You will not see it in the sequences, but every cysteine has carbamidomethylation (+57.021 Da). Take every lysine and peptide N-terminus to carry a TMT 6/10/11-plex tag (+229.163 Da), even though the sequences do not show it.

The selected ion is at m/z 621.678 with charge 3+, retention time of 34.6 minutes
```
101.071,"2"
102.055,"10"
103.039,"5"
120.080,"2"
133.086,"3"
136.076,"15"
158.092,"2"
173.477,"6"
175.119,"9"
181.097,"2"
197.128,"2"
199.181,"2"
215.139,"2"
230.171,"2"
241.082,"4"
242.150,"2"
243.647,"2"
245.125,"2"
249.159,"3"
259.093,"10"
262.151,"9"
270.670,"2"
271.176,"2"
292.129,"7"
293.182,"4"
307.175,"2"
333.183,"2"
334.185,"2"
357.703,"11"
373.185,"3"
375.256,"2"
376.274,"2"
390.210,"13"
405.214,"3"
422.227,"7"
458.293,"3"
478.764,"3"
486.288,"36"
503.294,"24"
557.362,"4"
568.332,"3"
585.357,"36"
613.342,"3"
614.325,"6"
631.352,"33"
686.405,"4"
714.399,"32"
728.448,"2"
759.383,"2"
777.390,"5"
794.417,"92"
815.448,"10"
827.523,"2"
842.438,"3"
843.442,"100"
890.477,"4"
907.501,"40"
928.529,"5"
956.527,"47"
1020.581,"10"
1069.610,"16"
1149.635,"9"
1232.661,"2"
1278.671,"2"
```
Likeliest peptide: AGQVEELLYQLQSR 99%
Modified residues: only the fixed ones | Elemental formula: C79[13C]4H136N21[15N]O26 | Theoretical neutral mass: 1862.0101 Da | Share of listed intensity explained: 89% | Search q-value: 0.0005 | Protein: Kinesin associated protein (KAP, Q5G8B9) | Species: Chlamydomonas reinhardtii | Order not shown by the fragments: A1-Q3
Peak labels:
```
101.071,"2" <Q immonium>
102.055,"10" <E immonium>
103.039,"5" <?>
120.080,"2" <?>
133.086,"3" <?>
136.076,"15" <Y immonium>
158.092,"2" <y1-NH3>
173.477,"6" <?>
175.119,"9" <y1>
181.097,"2" <?>
197.128,"2" <?>
199.181,"2" <?>
215.139,"2" <?>
230.171,"2" <intact tag>
241.082,"4" <internal-EE-H2O>
242.150,"2" <internal-QL>
243.647,"2" <?>
245.125,"2" <y2-NH3>
249.159,"3" <?>
259.093,"10" <internal-EE>
262.151,"9" <y2>
270.670,"2" <?>
271.176,"2" <?>
292.129,"7" <internal-YQ>
293.182,"4" <?>
307.175,"2" <y5-H2O++>
333.183,"2" <?>
334.185,"2" <?>
357.703,"11" <?>
373.185,"3" <y3-NH3>
375.256,"2" <?>
376.274,"2" <?>
390.210,"13" <y3>
405.214,"3" <internal-LYQ>
422.227,"7" <?>
458.293,"3" <a3>
478.764,"3" <?>
486.288,"36" <b3>
503.294,"24" <y4>
557.362,"4" <a4>
568.332,"3" <b4-NH3>
585.357,"36" <b4>
613.342,"3" <y5-H2O>
614.325,"6" <y5-NH3>
631.352,"33" <y5>
686.405,"4" <a5>
714.399,"32" <b5>
728.448,"2" <?>
759.383,"2" <?>
777.390,"5" <y6-NH3>
794.417,"92" <y6>
815.448,"10" <a6>
827.523,"2" <?>
842.438,"3" <?>
843.442,"100" <b6>
890.477,"4" <y7-NH3>
907.501,"40" <y7>
928.529,"5" <a7>
956.527,"47" <b7>
1020.581,"10" <y8>
1069.610,"16" <b8>
1149.635,"9" <y9>
1232.661,"2" <?>
1278.671,"2" <y10>
```

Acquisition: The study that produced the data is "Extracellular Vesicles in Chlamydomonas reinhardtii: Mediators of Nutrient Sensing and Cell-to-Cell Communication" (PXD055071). Source organism: Chlamydomonas reinhardtii. Experimental condition: material: extracellular vesicles from culture medium. The protease here was trypsin. Precursors were fragmented using HCD; instrument: Orbitrap Fusion.